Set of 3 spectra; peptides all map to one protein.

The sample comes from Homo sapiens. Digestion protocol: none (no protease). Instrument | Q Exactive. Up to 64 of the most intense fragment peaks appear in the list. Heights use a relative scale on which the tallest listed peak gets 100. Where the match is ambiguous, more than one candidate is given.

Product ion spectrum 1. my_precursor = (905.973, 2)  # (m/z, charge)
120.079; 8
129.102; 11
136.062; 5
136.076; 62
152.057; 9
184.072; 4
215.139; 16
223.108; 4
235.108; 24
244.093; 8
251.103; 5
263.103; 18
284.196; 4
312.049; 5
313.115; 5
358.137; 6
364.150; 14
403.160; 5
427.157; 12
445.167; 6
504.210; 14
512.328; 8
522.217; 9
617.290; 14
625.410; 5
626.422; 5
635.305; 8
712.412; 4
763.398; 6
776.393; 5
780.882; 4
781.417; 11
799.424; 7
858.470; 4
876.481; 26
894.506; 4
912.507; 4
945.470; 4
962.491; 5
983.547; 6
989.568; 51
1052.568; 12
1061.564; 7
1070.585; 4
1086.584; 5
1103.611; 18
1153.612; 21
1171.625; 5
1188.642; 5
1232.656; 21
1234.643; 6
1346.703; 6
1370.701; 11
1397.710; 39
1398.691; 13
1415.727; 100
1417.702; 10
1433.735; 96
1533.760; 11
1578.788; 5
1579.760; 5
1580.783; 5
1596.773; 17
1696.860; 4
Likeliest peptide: DFTGTIKLLNENSYVP (confidence 0.99)
Annotation: [(120.079, "immonium F"), (136.076, "immonium Y"), (215.139, "y2+"), (223.108, "int(SY-CO)"), (235.108, "a2+"), (244.093, "int(NE)"), (251.103, "int(SY)"), (263.103, "b2+"), (358.137, "int(NEN)"), (364.150, "b3+"), (403.160, "b4-H2O+"), (445.167, "int(NENS)"), (504.210, "b5-H2O+"), (522.217, "b5+"), (617.290, "b6-H2O+"), (635.305, "b6+"), (763.398, "b7+"), (858.470, "b8-H2O+"), (876.481, "b8+"), (989.568, "b9+"), (1086.584, "b10-NH3+"), (1103.611, "b10+"), (1232.656, "b11+"), (1346.703, "b12+"), (1415.727, "b13-H2O+"), (1433.735, "b13+"), (1578.788, "b14-H2O+"), (1579.760, "b14-NH3+")]

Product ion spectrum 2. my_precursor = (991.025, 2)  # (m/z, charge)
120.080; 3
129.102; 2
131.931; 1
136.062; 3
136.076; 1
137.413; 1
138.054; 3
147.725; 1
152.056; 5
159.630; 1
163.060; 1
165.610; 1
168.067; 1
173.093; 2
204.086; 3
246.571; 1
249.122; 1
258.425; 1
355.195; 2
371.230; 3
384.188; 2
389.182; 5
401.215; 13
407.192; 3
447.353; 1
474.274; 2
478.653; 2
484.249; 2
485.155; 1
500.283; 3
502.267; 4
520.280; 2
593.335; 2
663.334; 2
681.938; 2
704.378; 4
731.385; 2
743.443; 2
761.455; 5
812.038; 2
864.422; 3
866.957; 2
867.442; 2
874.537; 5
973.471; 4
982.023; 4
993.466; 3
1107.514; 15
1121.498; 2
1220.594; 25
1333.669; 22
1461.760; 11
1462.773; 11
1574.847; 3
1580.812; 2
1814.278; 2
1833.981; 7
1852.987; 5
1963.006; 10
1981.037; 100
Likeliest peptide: FTGTIKLLNENSYVPRE (confidence 0.99)
Annotation: [(120.080, "immonium F"), (136.076, "immonium Y"), (249.122, "b2+"), (384.188, "y3-NH3+"), (389.182, "b4-H2O+"), (401.215, "y3+"), (407.192, "b4+"), (500.283, "y4+"), (502.267, "b5-H2O+"), (520.280, "b5+"), (663.334, "y5+"), (731.385, "y12++"), (743.443, "b7-H2O+"), (761.455, "b7+"), (864.422, "y7+"), (866.957, "y15++"), (874.537, "b8+"), (982.023, "precursor-H2O++"), (993.466, "y8+"), (1107.514, "y9+"), (1220.594, "y10+"), (1333.669, "y11+"), (1461.760, "y12+"), (1462.773, "y12+ iso1"), (1574.847, "y13+"), (1580.812, "b14+"), (1833.981, "b16+"), (1981.037, "precursor+")]

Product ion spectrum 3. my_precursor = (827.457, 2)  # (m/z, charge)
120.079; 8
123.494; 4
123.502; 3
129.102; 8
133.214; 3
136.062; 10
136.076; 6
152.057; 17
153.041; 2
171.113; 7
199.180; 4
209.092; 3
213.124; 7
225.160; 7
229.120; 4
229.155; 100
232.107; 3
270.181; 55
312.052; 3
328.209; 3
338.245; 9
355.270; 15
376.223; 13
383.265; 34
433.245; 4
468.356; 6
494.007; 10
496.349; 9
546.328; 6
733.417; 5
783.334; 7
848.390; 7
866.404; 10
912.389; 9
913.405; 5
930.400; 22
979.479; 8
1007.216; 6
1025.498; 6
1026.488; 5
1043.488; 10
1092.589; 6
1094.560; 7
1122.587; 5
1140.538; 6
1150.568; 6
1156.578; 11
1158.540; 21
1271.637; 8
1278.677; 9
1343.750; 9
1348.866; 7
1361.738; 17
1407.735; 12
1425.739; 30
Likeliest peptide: IGVLIYM(+15.99)DQTKFPI (confidence 0.99)
Annotation: [(120.079, "immonium F"), (136.076, "immonium Y"), (171.113, "b2+"), (229.155, "y2+"), (270.181, "b3+"), (355.270, "a4+"), (376.223, "y3+"), (383.265, "b4+"), (468.356, "a5+"), (496.349, "b5+"), (733.417, "y6+"), (1140.538, "y9-H2O+"), (1158.540, "y9+"), (1271.637, "y10+"), (1278.677, "b11+"), (1361.738, "b12-CH4SO+"), (1407.735, "b12-H2O+"), (1425.739, "b12+")]

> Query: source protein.
Transferrin receptor protein 1 (TFRC, P02786).

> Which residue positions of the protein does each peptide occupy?
DFTGTIKLLNENSYVP (139-154), FTGTIKLLNENSYVPRE (140-156), IGVLIYMDQTKFPI (277-290).

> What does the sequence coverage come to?
Coverage: 32 of 760 residues, 4%.